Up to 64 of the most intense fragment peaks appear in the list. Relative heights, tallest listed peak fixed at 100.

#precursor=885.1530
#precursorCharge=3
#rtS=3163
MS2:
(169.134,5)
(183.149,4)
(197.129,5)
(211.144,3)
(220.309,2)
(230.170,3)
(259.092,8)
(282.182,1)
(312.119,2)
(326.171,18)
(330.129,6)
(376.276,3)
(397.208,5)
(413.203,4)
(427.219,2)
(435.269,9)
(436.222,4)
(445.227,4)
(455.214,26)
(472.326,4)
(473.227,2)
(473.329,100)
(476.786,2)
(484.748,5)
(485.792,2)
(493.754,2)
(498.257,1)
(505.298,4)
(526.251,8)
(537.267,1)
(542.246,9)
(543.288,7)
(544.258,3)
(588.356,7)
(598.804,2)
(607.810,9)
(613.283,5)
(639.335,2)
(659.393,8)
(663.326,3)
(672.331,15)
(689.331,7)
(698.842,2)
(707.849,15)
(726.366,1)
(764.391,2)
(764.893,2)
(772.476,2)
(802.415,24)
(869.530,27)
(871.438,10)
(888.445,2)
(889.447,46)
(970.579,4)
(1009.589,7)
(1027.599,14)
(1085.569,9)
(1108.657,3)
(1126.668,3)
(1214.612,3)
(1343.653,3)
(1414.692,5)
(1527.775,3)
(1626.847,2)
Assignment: (tmt)-DESGALSPVEEALVGTPIADPK(tmt) (prob. 0.99)
Molecular formula: C111[13C]8H195N25[15N]2O40 | Monoisotopic mass: 2652.4264 Da | Precursor error: +4.1 ppm | Bonds covered: 16 of 21 | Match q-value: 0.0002 | Neutral mass: 2652.437 Da | Order taken from the database: D1-A5, P8-V9
Marked peaks:
169.134 internal PV-CO
183.149 internal PI-CO
197.129 internal PV
211.144 internal PI
230.170 whole tag
259.092 internal EE
282.182 internal PIA
312.119 internal EEA-H2O
326.171 internal PVE
330.129 internal EEA
376.276 y1
397.208 internal PIAD
413.203 internal SPVE
435.269 y6++
455.214 internal PVEE
473.329 y2
476.786 y7-H2O++
485.792 y7++
505.298 y8-H2O++
526.251 internal PVEEA
588.356 y3
639.335 internal PVEEAL
659.393 y4
689.331 b5
772.476 y5
802.415 b6
869.530 y6
871.438 b7-H2O
889.447 b7
970.579 y7
1009.589 y8-H2O
1027.599 y8
1085.569 b9
1108.657 y9-H2O
1126.668 y9
1214.612 b10
1343.653 b11
1414.692 b12
1527.775 b13
1626.847 b14

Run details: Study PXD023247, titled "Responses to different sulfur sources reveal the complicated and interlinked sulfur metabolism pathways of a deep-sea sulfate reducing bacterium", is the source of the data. The biological material was derived from Oceanidesulfovibrio marinus. Conditions of this sample: run type: fraction series; strain: CS1; material: cells. Proteins were digested with trypsin. Instrument = Q Exactive Plus; fragmentation = HCD.